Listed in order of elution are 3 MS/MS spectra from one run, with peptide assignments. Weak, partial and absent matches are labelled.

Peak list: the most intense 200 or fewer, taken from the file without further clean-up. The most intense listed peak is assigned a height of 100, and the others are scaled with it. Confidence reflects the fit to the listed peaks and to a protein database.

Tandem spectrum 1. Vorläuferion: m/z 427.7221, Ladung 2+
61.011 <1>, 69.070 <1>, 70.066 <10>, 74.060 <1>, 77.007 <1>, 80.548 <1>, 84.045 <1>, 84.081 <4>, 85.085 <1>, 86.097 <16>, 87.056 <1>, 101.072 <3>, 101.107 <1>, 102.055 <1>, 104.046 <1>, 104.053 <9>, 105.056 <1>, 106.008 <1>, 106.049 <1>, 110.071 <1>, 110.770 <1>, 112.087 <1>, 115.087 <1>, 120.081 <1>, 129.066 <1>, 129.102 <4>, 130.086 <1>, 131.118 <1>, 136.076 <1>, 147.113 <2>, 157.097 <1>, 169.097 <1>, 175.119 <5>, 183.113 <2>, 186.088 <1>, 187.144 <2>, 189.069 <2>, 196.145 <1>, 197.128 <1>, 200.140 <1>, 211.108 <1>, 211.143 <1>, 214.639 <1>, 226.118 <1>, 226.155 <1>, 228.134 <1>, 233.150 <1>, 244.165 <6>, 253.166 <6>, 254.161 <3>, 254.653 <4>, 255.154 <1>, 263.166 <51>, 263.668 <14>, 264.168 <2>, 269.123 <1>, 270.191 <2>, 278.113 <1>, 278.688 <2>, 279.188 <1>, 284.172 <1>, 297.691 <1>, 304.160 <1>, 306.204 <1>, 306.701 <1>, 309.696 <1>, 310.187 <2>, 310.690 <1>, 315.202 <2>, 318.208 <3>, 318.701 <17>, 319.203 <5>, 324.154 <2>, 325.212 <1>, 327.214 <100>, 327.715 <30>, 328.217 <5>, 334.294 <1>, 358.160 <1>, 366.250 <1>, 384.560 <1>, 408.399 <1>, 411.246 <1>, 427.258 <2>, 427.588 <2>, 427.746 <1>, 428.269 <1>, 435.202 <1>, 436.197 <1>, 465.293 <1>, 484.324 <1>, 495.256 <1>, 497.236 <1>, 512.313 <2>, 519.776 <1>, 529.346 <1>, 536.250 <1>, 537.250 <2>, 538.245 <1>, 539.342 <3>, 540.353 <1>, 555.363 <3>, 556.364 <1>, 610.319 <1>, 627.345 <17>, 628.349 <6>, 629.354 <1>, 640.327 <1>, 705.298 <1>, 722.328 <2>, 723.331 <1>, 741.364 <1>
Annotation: none
Proposed peptide: unassigned
Measured neutral mass: 853.430 Da

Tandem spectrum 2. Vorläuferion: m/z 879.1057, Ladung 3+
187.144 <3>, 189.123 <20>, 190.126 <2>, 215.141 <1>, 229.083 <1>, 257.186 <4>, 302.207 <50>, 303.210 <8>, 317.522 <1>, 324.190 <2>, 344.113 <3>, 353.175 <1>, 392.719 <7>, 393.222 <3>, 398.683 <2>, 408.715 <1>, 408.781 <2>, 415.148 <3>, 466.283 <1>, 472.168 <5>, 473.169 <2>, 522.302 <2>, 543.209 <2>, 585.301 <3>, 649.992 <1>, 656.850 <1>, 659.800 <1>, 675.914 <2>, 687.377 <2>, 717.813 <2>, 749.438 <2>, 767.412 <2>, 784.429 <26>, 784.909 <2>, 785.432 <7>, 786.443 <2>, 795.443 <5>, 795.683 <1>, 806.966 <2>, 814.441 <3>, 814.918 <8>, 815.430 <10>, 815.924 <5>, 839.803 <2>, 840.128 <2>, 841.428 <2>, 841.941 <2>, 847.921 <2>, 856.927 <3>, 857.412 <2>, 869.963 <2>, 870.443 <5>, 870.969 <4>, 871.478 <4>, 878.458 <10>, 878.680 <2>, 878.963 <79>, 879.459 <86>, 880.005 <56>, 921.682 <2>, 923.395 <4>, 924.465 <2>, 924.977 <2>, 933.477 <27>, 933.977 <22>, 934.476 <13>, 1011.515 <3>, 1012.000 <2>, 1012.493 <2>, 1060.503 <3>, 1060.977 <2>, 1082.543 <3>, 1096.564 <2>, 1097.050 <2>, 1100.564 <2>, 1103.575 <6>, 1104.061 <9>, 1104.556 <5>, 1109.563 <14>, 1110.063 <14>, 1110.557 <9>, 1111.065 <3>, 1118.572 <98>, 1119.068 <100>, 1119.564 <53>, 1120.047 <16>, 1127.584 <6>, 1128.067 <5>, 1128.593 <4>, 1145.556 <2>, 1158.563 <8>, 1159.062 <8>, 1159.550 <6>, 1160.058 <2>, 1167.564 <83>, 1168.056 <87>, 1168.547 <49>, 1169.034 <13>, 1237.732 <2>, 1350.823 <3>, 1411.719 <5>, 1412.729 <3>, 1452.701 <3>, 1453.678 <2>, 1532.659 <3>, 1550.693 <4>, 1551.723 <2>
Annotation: none
Proposed peptide: unknown
Measured neutral mass: 2634.295 Da

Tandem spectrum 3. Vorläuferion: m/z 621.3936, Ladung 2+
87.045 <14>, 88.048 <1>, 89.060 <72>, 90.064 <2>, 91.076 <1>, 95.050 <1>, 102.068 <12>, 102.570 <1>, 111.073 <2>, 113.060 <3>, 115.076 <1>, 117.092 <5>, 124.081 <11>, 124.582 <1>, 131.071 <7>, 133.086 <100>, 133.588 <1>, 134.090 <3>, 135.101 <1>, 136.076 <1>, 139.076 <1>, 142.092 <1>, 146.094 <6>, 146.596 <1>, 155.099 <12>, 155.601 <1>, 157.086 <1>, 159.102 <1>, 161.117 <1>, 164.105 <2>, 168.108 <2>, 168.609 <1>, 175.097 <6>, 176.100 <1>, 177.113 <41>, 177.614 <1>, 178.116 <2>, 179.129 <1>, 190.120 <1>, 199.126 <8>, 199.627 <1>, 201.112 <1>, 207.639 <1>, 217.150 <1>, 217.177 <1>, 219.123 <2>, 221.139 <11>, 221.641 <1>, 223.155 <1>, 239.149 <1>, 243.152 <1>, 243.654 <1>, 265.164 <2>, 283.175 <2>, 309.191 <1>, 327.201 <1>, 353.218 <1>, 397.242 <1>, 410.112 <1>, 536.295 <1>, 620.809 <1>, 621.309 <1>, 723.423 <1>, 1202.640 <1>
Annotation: none
Proposed peptide: unassigned
Measured neutral mass: 1240.773 Da

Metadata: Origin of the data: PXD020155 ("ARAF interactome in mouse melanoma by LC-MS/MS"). The sample material stems from Mus musculus. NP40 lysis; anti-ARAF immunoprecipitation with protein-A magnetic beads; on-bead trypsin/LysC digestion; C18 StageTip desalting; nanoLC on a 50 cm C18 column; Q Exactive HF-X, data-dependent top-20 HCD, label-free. Experimental condition: strain: NRAS-mutated mouse melanoma cells; material: cultured melanoma cells; medium: HAM F-12 with 10% fetal bovine serum; extract: anti-ARAF immunoprecipitation, on-bead tryptic digest. enzyme=trypsin. Spectra from Q Exactive HF-X, fragmentation method HCD.